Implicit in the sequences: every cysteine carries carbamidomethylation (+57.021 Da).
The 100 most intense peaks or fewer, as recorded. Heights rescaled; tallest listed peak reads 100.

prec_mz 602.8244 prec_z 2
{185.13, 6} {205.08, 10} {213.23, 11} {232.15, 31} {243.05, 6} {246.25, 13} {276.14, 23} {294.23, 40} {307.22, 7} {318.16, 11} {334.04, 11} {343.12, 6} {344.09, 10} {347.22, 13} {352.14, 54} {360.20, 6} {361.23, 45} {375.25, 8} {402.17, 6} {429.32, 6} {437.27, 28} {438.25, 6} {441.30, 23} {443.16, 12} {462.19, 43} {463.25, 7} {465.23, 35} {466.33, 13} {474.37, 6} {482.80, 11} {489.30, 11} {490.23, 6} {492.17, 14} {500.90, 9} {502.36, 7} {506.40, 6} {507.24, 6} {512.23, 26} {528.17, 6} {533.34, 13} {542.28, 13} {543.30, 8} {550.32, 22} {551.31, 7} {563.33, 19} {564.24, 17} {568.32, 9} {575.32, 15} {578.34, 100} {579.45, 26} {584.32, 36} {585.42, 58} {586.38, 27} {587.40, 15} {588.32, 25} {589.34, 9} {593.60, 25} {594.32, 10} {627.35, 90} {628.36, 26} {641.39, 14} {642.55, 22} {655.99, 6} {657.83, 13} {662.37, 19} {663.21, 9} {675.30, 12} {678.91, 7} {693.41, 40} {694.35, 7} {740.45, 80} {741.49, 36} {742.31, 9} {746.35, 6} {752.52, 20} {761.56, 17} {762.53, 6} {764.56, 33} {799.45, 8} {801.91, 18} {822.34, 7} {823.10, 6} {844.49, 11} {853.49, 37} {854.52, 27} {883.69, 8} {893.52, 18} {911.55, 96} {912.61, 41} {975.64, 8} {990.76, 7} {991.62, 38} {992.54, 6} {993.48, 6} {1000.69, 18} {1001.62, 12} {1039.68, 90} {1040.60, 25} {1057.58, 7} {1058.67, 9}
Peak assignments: 294.23 [y2 +KF]; 441.30 [y3 +F]; 512.23 [y4 +A]; 627.35 [y5 +D]; 740.45 [y6 +L]; 853.49 [y7 +L]; 1000.69 [y8 +F]; 500.90 [y8^2]; 1057.58 [y9 +G]; 205.08 [b2 +FG]; 352.14 [b3 +F]; 465.23 [b4 +L]; 578.34 [b5 +L]; 693.41 [b6 +D]; 764.56 [b7 +A]; 911.55 [b8 +F]; 1039.68 [b9 +K]; 675.30 [b6-H2O]; 746.35 [b7-H2O]; 893.52 [b8-H2O]; 437.27 [a4]; 466.33 [b4 M+1]; 579.45 [b5 M+1]; 628.36 [y5 M+1]; 694.35 [b6 M+1]; 741.49 [y6 M+1]; 912.61 [b8 M+1]; 1001.62 [y8 M+1]
Possible sequences:
1) FGFLLDAFKF: near certain
Modified residues: none | Elemental formula: C63H85N11O13 | Cleavages seen: 9 of 9 | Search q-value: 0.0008 | Protein: Aspartate--tRNA(Asp/Asn) ligase (aspS, U1FEL5) | Precursor neutral mass: 1203.634 Da | Termini: one end was not made by the enzyme

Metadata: Sampled organism(s): Cutibacterium granulosum DSM 20700. Protease for the digest: trypsin. Acquisition: CID on Orbitrap Fusion Lumos. Fragment m/z values are accurate only to about 0.5.